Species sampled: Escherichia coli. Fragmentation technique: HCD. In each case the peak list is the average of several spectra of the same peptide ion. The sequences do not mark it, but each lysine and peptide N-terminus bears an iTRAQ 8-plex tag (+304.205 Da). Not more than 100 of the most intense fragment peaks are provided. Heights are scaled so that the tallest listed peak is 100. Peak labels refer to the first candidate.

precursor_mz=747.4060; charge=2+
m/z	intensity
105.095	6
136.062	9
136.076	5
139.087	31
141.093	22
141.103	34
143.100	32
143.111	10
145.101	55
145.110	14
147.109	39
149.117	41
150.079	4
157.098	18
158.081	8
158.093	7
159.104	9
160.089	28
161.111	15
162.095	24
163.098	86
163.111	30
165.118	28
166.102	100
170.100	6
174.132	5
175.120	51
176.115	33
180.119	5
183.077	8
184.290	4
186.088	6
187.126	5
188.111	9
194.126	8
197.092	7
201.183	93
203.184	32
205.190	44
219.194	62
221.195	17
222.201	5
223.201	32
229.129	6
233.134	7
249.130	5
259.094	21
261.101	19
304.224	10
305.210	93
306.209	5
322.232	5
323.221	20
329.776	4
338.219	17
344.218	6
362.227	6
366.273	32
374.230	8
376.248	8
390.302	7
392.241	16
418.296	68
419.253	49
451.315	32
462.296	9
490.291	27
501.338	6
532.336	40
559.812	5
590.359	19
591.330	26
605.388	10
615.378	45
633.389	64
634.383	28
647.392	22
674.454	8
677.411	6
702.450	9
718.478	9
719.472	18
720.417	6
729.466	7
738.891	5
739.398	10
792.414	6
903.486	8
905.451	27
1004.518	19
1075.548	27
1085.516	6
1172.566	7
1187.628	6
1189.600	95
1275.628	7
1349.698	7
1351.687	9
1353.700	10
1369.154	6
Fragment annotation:
175.12: y1
591.33: y5
905.45: y8
1004.52: y9
1075.55: y10
419.25: b1
490.29: b2
903.49: b6
158.09: y1-NH3
229.13: y2-NH3
462.30: a2
738.89: parent-NH3(2+)
305.21: intact tag
306.21: intact tag isotope
Possible peptides:
1. NAVNAELTMAR, probability 90%
Mods: only the fixed ones; Molecular formula: C55[13C]7H108N19[15N]O20S; Calculated mass: 1492.7975 Da; Explained intensity: 17%; From protein: Protease 3 (ptrA, P05458); Order not shown by the fragments: N4-E6, L7-A10